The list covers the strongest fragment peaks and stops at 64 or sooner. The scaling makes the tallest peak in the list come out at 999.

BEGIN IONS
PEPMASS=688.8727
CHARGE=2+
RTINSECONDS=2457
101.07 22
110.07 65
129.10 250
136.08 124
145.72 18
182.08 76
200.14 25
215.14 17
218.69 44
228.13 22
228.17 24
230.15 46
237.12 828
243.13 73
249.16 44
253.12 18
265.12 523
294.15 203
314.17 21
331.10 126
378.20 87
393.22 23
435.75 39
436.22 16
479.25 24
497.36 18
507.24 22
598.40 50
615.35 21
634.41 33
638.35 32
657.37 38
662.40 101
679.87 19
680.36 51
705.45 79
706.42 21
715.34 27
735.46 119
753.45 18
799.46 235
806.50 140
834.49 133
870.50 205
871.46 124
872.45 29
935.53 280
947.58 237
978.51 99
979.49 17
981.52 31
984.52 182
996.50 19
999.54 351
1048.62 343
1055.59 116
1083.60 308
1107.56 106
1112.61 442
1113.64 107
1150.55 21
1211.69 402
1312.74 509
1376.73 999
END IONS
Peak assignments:
294.15  y2 +KM[Oxidation]
393.22  y3 +V
662.40  y5 +RI
799.46  y6 +H
870.50  y7 +A
435.75  y7(2+)
999.54  y8 +E
1112.61  y9 +L
638.35  y10(2+) +Y
265.12  b2 +TY
378.20  b3 +L
507.24  b4 +E
715.34  b6 +AH
436.22  b7(2+) +R
984.52  b8 +I
1083.60  b9 +V
1211.69  b10 +K
230.15  y2-CH4SO
598.40  y5-CH4SO
735.46  y6-CH4SO
806.50  y7-CH4SO
935.53  y8-CH4SO
981.52  y8-H2O
1048.62  y9-CH4SO
237.12  a2
1055.59  a9
679.87  parent-H2O(2+)
680.36  parent-NH3(2+)
1376.73  parent
215.14  int(LE-CO)
228.17  int(VK)
243.13  int(LE)
314.17  int(LEA)
497.36  int(RIVK)
110.07  imm. H
136.08  imm. Y
Candidate peptides:
#1 TYLEAHRIVKM[Oxidation]	99%
Mods: oxidation on M11; Molecular formula: C61H101N17O17S; Intensity explained: 74%; Backbone bonds with an ion: 10 of 10; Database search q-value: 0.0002; Source protein: DNA replication licensing factor MCM7 (MCM7, P33993); Observed mass: 1375.731 Da; Order taken from the database: none

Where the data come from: Sample from Homo sapiens. Sample conditions: extract: MHC class I immunoprecipitated peptides. Digestion protocol: none (no protease). Source instrument: orbitrap.